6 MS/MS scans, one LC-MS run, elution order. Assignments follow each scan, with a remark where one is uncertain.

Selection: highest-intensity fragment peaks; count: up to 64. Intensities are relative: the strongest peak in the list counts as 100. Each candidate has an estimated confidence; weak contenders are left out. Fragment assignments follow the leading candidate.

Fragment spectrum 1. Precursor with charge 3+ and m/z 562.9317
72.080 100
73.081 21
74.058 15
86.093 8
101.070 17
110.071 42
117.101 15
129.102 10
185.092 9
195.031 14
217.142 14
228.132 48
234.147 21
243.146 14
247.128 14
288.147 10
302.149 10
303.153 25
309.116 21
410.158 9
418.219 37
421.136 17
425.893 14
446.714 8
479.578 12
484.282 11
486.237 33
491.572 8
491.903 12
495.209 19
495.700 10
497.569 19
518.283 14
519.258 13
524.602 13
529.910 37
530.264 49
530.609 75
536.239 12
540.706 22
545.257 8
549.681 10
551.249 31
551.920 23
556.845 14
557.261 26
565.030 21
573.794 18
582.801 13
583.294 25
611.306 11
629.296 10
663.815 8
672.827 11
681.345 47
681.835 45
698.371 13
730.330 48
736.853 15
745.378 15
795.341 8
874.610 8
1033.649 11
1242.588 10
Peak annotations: 234.147 y2 +SK; 484.282 y4 +LH; 698.371 y6 +VD; 418.219 y7²⁺ +H; 518.283 y9²⁺ +TV; 582.801 y10²⁺ +E; 730.330 y12²⁺ +S(ph)Q; 529.910 y13³⁺ +Q; 228.132 b2 +VQ; 495.209 b8²⁺; 129.102 y1-H2O; 681.345 y6-NH3; 573.794 y10-H2O²⁺; 745.378 y13-H3PO4²⁺; 536.239 b9-NH3²⁺; 530.264 precursor-H3PO4³⁺; 557.261 precursor-NH3³⁺; 72.080 immonium V; 86.093 immonium L/I; 101.070 immonium Q; 110.071 immonium H
Candidate peptides:
1. VQS(ph)QETVHVDLHSK, 0.85
2. VQSQET(ph)VHVDLHSK, 0.10
Localization is not certain.
Error: -2.5 ppm | Share of listed intensity explained: 46% | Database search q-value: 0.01 | Residues the ladder does not order: S3-Q4, T6-V7, V9-D10, L11-H12, S13-K14

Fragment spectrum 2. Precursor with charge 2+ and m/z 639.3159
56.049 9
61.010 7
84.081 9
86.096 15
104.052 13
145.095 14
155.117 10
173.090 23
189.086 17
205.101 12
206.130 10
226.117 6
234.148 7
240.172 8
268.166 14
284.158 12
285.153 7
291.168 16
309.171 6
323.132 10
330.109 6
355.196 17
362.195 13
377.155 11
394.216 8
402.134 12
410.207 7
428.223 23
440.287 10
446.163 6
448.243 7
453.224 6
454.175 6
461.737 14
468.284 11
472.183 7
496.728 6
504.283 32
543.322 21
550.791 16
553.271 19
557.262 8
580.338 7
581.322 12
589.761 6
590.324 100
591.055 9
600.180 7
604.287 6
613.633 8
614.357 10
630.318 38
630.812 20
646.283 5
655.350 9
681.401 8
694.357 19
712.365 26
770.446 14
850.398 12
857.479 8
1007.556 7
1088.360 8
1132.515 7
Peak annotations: 234.148 y2 +SK; 291.168 y3 +G; 428.223 y4 +H; 655.350 y6 +NI; 712.365 y7 +G; 496.728 y9²⁺ +S(ph)I; 553.271 y10²⁺ +L; 173.090 b2 +AT; 850.398 b8; 410.207 y4-H2O; 694.357 y7-H2O; 1007.556 y10-H3PO4; 504.283 y10-H3PO4²⁺; 268.166 b3-H2O; 355.196 b4-H3PO4; 468.284 b5-H3PO4; 557.262 b11-H2O²⁺; 145.095 a2; 590.324 precursor-H3PO4²⁺; 630.318 precursor-H2O²⁺; 630.812 precursor-NH3²⁺; 285.153 int IGN; 84.081 immonium K-NH3; 86.096 immonium L/I
Candidate peptides:
1. ATLS(ph)IGNIHGSK, 0.98
Error: -0.3 ppm | Share of listed intensity explained: 55% | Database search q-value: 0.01 | Residues the ladder does not order: A1-T2, S4-I5, N7-I8, S11-K12

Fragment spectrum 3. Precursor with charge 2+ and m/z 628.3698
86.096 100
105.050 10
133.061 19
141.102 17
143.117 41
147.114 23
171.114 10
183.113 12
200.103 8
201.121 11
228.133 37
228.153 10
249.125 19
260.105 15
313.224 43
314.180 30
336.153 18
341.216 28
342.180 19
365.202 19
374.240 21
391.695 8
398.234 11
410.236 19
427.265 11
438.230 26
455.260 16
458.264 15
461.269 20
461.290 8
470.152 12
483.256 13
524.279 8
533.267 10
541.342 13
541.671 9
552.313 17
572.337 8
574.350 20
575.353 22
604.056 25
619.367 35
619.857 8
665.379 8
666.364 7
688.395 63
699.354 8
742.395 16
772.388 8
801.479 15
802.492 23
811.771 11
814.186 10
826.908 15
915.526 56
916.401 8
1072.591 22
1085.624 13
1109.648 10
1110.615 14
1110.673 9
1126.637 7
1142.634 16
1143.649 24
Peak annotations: 147.114 y1 +K; 374.240 y3 +NI; 461.269 y4 +S; 574.350 y5 +I; 688.395 y6 +N; 801.479 y7 +I; 915.526 y8 +N; 458.264 y8²⁺; 1085.624 y10 +GL; 1142.634 y11 +G; 171.114 b2 +LG; 228.133 b3 +G; 341.216 b4 +L; 455.260 b5 +N; 438.230 b5-NH3; 143.117 a2; 313.224 a4; 427.265 a5; 619.367 precursor-H2O²⁺; 619.857 precursor-NH3²⁺; 183.113 int IS-H2O; 201.121 int IS; 86.096 immonium L/I
Candidate peptides:
1. LGGLNINISNIK, 0.75

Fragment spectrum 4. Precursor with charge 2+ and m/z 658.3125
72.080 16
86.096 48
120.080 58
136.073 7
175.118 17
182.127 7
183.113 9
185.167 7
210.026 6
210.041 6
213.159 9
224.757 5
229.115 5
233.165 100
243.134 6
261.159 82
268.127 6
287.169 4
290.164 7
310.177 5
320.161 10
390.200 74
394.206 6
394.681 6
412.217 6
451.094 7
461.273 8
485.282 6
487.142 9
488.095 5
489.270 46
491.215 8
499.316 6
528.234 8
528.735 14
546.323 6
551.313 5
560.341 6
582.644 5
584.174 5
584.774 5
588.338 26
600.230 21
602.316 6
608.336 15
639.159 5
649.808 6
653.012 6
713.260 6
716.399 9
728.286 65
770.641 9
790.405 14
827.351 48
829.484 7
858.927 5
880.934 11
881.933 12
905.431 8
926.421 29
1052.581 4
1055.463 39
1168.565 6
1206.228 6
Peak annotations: -
Candidate peptides: unassigned

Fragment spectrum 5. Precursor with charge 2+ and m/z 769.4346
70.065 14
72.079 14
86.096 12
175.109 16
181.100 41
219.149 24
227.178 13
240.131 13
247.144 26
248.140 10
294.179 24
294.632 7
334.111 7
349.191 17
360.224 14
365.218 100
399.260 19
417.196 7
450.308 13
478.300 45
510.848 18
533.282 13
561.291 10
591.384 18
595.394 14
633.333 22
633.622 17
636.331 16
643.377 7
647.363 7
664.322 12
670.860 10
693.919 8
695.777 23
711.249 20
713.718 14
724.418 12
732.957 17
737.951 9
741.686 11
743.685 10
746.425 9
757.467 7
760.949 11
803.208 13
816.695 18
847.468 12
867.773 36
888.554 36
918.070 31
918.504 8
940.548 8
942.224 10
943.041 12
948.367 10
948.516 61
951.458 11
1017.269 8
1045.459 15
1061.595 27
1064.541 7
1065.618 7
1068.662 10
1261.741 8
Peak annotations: 533.282 y4; 664.322 y5 +M; 951.458 y8 +STV; 1064.541 y9 +L; 247.144 b2 +VF; 360.224 b3 +I; 219.149 a2; 72.079 immonium V; 86.096 immonium L/I
Candidate peptides:
1. VFILLSTVMTWAR picked at isotope +1, 0.70

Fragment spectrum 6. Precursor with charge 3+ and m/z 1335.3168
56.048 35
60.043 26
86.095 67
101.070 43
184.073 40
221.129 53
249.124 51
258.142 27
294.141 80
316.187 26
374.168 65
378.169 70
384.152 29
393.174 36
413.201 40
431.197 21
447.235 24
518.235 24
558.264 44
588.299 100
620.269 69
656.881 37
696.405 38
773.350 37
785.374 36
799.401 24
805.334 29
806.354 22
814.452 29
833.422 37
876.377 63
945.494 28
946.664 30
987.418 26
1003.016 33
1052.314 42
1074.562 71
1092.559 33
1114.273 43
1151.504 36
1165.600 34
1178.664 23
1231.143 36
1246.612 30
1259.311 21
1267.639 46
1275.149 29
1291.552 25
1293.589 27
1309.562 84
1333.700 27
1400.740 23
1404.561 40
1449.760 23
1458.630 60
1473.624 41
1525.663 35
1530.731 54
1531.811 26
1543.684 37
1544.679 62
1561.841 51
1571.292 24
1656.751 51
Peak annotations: 294.141 y2 +QF; 805.334 y6; 876.377 y7 +A; 1151.504 y9 +FQ; 1309.562 y11 +GT; 1543.684 y13 +SF; 1656.751 y14 +L; 249.124 b2 +TF; 378.169 b3 +E; 588.299 b5 +PL; 945.494 b8 +PFL; 1333.700 b11 +QFI; 987.418 y8-NH3; 1291.552 y11-H2O; 1525.663 y13-H2O; 221.129 a2; 374.168 int FEP; 393.174 int SFGT; 696.405 int PLPFLQ; 60.043 immonium S; 86.095 immonium L/I; 101.070 immonium Q; 1544.679 y13 13C
Candidate peptides:
1. TFEPLPFLQFINLGC(cam)NLLTELSFGTFQAWHGMQF, 0.90
Error: -4.8 ppm | Share of listed intensity explained: 44% | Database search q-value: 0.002 | Cleavage: one end was not made by the enzyme | Residues the ladder does not order: T1-F2, P4-L5, P6-L8, Q9-I11, N12-E20, S22-F23, G24-T25, F26-Q27, W29-M32, Q33-F34

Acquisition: The biological material was derived from Equus caballus. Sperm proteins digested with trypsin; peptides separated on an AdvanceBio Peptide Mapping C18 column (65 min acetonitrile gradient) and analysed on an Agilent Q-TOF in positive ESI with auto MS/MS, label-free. The sample was digested using trypsin. Note that fragmentation was by CID.